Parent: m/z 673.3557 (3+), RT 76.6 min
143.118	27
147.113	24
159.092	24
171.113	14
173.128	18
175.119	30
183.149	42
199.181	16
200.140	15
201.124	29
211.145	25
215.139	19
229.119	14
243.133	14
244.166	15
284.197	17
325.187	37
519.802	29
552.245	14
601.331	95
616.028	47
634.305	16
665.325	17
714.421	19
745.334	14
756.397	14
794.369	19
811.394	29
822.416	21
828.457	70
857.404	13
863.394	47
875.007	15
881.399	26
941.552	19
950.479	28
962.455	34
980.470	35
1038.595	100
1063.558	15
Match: LDHN[+0.9840]ALESVPLNLPESLR
Estimated confidence: firm, 99%
Alternative assignments: nothing close
PTMs: deamidation on N4 | Calculated monoisotopic mass: 2017.0480 Da | Precursor mass error: -1.4 ppm | Matched intensity: 68% | Bond coverage: 12 of 17 | Observed mass: 2017.045 Da
Annotated peaks: y1 = 175.119, int PL-CO = 183.149, a2 = 201.124, int PL = 211.145, int LE-CO = 215.139, b2 = 229.119, int LE = 243.133, int PLN = 325.187, y9++ = 519.802, b5 = 552.245, y5 = 601.331, b6 = 665.325, y6 = 714.421, b7 = 794.369, b15++ = 822.416, y7 = 828.457, b8-H2O = 863.394, b8 = 881.399, y8 = 941.552, b9-H2O = 962.455, b9 = 980.470, y9 = 1038.595

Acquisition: Sample organism: Homo sapiens. Sample details: material: lung tissue; clinical group: lung adenocarcinoma tumor; method: nanoLC-MS/MS, Q Exactive Plus, data-dependent, label-free. Tandem mass spectra were obtained by HCD.